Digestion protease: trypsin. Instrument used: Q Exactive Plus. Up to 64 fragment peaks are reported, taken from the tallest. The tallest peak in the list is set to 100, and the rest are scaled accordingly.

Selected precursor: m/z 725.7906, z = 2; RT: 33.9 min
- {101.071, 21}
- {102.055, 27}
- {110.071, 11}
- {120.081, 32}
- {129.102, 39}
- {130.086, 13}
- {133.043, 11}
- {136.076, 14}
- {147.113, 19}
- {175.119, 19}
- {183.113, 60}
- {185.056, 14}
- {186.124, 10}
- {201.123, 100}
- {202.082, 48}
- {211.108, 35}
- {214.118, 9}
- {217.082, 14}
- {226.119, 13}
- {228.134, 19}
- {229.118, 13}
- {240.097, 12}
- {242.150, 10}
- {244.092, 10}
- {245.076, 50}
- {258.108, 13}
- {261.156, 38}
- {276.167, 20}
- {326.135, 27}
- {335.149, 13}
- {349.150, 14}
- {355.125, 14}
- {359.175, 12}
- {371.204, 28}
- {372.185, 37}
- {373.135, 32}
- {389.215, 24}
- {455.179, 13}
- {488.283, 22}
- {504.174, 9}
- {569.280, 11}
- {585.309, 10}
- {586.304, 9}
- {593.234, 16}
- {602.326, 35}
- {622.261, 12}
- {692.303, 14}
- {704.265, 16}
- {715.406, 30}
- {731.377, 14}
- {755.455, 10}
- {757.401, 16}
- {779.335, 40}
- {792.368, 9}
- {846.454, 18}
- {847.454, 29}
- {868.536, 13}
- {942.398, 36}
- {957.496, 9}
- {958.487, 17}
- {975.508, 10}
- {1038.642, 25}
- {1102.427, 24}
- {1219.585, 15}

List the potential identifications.
SNFC(+57.02)YSVEEC(+57.02)R - 99%

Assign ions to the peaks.
b2 = 202.082, y6 = 779.335, y7 = 942.398, F immonium = 120.081, E immonium = 102.055, y8 = 1102.427, y1 = 175.119, y4 = 593.234, Y immonium = 136.076, b3 = 349.150, y5 = 692.303, b2-NH3 = 185.056, y2 = 335.149, C(cam) immonium = 133.043

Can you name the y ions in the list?
y1, y2, y4, y5, y6, y7 and y8.